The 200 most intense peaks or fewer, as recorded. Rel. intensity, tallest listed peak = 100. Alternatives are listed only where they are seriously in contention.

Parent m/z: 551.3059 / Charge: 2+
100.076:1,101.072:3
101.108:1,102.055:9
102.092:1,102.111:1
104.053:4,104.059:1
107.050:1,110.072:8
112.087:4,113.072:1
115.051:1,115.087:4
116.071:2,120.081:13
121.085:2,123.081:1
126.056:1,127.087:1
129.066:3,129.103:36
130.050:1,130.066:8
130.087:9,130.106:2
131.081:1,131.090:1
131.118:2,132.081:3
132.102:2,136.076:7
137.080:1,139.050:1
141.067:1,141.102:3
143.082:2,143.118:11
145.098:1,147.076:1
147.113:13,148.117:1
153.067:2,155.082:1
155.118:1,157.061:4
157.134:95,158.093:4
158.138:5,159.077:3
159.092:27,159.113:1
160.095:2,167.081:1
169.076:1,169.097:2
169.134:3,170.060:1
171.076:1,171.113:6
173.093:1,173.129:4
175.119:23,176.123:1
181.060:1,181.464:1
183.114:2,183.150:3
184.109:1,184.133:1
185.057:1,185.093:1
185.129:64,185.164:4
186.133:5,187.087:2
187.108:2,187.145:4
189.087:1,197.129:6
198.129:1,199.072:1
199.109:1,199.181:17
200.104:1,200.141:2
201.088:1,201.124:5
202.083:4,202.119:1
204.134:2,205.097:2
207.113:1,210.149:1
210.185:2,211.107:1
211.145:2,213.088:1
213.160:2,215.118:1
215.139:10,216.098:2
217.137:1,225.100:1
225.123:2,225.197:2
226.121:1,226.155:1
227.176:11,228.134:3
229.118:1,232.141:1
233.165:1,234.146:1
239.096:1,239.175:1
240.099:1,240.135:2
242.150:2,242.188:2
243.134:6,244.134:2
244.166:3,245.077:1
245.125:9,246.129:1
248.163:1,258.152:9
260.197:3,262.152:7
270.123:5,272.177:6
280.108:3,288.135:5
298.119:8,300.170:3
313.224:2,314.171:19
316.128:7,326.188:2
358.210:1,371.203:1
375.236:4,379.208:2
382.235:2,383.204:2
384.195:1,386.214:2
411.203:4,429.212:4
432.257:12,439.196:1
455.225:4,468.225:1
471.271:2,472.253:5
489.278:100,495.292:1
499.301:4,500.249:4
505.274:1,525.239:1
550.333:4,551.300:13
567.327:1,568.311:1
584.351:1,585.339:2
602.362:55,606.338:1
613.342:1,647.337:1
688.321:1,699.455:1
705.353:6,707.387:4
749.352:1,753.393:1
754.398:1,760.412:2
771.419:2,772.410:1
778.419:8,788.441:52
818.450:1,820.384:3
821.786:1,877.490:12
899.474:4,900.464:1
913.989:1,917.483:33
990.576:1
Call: ELAWEGLKR (likely, 80%)
Measured neutral mass: 1100.597 Da
Ion assignments: {"101.108": "Imm-K", "102.055": "a1", "112.087": "Imm-R-17", "158.093": "y1-17", "159.092": "Imm-W", "160.095": "Imm-W iso1", "175.119": "y1", "176.123": "y1 iso1", "215.139": "a2", "225.123": "b2-18", "243.134": "b2", "244.134": "b2 iso1", "314.171": "b3", "386.214": "y6-17^2+", "472.253": "a4", "500.249": "b4", "584.351": "y5-18", "585.339": "y5-17", "602.362": "y5", "771.419": "y6-17", "788.441": "y6"}

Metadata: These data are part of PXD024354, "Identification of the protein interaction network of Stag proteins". Taxon: Homo sapiens. The study maps chromatin-bound STAG1 (SA1) interaction partners in HCT116 cells with and without acute auxin-induced RAD21 (cohesin) degradation. SA1 immunoprecipitations from untreated, auxin-treated, control siRNA and SA1 siRNA cells, plus IgG mock pulldowns, were compared by label-free quantification in three biological replicates. Conditions of this sample: strain: HCT116 RAD21-mAID-mClover OsTIR1; material: chromatin-bound protein immunoprecipitate. Enzymatic digestion was performed using trypsin. Mass spectrometer used: Q Exactive. Fragments with a clear isotope pattern were recalculated as singly charged ions.